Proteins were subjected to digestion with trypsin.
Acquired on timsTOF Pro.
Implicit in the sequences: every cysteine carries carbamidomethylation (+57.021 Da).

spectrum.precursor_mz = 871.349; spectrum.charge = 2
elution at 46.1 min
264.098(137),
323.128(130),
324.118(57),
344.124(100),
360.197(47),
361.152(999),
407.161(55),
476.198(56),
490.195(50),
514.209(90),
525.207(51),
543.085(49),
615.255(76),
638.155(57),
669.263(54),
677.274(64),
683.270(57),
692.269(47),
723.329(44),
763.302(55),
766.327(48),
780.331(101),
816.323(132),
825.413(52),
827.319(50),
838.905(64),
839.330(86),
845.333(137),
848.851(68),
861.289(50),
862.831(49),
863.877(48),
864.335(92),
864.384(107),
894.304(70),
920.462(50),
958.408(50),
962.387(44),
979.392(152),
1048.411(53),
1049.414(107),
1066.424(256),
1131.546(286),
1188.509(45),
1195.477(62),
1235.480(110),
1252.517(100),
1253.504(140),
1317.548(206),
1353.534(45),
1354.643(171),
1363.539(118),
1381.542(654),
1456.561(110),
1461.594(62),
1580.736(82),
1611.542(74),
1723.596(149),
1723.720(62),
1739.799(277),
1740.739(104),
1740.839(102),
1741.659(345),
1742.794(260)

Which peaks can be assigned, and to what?
y2 +NM: 264.098
y3 +P: 361.152
y4 +E: 490.195
y6 +SW: 763.302
b4: 514.209
b5 +T: 615.255
b7 +NS: 816.323
b8 +Y: 979.392
b9 +S: 1066.424
b10 +W: 1252.517
b11 +E: 1381.542
y3-NH3: 344.124
b9-H2O: 1048.411
b9-NH3: 1049.414
b9-NH3++: 525.207
b10-CH4SO: 1188.509
b10-NH3: 1235.480
b11-CH4SO: 1317.548
b11-H2O: 1363.539
b12-NH3: 1461.594
precursor-NH3++: 862.831

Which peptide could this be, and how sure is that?
HM[+15.9949]TQTNSYSWEPNM, 0.99

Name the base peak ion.
Peak m/z 361.152 -> y3: the last 3 residues (PNM), charge 1+.

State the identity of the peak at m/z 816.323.
m/z 816.323 is identified as b7, representing the first 7 residues (HMTQTNS), charge 1+.

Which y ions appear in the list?
y2, y3, y4 and y6.